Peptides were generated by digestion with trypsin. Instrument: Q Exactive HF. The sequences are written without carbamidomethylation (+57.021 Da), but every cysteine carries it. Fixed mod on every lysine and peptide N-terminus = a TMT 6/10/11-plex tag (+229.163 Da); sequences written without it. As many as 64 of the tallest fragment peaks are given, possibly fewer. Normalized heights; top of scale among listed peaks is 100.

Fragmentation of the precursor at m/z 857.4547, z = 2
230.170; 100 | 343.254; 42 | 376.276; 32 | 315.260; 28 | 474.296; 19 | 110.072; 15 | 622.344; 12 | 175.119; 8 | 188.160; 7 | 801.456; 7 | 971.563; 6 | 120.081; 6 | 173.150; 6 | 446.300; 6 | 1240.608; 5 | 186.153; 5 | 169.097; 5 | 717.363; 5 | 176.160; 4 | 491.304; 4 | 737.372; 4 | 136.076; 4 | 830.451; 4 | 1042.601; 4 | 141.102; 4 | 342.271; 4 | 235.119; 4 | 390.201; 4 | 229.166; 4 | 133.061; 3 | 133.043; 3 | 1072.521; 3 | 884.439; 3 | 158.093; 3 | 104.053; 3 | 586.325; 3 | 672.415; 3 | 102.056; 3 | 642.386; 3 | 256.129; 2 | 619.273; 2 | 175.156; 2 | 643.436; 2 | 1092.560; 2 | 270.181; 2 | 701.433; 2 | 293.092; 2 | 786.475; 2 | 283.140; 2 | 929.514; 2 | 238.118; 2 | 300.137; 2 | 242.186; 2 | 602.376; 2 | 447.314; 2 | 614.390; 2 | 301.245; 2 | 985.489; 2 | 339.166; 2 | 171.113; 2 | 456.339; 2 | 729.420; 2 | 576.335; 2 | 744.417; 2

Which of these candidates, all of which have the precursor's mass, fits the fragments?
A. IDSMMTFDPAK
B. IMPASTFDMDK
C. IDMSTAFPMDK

The answer is IMPASTFDMDK, option B. b and y ions matched in the spectrum: 3 for A, 13 for B and 5 for C.

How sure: almost certain, 99%
Matched peaks: 376.276 (y1), 491.304 (y2), 622.344 (y3), 737.372 (y4), 884.439 (y5), 985.489 (y6), 1072.521 (y7), 1240.608 (y9), 343.254 (b1), 474.296 (b2), 642.386 (b4), 729.420 (b5), 1092.560 (b8), 315.260 (a1), 446.300 (a2), 614.390 (a4), 141.102 (internal-PA-CO), 169.097 (internal-PA), 238.118 (internal-PAS-H2O), 256.129 (internal-PAS), 300.137 (internal-MPA), 619.273 (internal-PASTFD), 104.053 (imm. M), 120.081 (imm. F), 230.170 (tag ion)